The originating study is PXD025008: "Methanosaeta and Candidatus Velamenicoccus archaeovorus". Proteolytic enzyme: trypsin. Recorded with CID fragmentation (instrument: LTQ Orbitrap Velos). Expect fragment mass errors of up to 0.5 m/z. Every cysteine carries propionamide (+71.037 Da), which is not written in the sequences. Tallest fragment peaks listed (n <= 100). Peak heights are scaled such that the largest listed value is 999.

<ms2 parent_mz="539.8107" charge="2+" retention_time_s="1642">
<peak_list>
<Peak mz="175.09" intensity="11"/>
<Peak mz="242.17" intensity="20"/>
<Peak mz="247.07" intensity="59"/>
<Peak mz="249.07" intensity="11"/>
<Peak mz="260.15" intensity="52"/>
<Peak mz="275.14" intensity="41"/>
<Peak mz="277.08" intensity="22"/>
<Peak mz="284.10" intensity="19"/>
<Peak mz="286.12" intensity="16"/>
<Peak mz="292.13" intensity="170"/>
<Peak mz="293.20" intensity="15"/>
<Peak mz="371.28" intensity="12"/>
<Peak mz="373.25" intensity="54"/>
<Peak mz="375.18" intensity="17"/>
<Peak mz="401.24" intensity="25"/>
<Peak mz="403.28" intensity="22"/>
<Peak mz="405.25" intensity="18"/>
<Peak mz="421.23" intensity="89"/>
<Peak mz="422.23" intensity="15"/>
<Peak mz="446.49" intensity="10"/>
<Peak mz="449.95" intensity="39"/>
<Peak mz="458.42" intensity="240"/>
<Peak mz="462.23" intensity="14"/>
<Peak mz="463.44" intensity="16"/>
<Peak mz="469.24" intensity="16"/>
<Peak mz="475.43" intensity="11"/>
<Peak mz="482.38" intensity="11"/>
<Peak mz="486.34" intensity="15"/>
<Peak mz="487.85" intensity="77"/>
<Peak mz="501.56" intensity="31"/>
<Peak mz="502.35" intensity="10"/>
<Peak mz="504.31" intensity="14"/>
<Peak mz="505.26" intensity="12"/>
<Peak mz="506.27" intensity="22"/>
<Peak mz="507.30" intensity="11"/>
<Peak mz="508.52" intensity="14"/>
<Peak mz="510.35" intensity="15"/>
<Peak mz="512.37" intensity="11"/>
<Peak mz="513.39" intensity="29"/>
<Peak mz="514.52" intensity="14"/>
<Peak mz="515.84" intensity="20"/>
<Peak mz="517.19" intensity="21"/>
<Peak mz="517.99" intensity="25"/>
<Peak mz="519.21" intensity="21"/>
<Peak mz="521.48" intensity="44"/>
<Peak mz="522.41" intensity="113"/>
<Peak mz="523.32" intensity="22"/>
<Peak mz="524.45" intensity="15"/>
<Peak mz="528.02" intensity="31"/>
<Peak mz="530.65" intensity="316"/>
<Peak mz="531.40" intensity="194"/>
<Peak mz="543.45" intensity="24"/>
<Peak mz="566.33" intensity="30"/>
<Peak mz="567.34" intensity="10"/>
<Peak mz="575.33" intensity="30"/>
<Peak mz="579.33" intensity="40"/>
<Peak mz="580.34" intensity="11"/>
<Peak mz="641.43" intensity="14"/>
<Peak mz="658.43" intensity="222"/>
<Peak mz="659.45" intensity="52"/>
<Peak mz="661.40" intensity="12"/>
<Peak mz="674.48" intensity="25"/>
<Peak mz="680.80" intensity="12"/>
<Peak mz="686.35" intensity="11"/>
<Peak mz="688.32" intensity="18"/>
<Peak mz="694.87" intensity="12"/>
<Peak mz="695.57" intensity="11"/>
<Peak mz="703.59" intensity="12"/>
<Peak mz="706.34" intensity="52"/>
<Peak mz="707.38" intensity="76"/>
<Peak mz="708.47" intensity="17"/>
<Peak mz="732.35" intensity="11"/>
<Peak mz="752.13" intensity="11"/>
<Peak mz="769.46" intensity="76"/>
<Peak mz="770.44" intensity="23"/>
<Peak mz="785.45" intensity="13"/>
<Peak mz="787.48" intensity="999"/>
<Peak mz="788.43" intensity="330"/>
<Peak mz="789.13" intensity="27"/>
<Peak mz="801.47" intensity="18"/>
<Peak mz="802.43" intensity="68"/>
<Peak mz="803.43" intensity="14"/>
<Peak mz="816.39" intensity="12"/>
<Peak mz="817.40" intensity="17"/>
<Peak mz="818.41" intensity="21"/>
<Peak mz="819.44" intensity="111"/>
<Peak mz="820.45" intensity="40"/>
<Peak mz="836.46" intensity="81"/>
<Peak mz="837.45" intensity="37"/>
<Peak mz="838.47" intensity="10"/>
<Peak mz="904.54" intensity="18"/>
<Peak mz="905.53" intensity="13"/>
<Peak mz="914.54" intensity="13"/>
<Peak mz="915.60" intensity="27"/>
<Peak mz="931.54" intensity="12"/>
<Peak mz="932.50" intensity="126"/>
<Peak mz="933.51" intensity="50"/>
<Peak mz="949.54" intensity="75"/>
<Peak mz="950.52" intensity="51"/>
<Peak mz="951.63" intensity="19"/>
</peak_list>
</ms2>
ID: YKEDGIILK (confidence 0.99)
Precursor mass error: -0.2 ppm
Matched intensity: 62%
Cleavages seen: 7 of 8
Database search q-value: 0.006
Order not fixed by the main ion series: G5-I6
Interpreted peaks:
260.15 y2
275.14 b2-NH3
292.13 b2
373.25 y3
403.28 b3-H2O
421.23 b3
422.23 b3 M+1
458.42 y8++
530.65 p-H2O++
543.45 y5
575.33 b5-H2O
658.43 y6
659.45 y6 M+1
706.34 b6
769.46 y7-H2O
787.48 y7
788.43 y7 M+1
802.43 b7-NH3
803.43 b7-NH3 M+1
819.44 b7
820.45 b7 M+1
932.50 b8
933.51 b8 M+1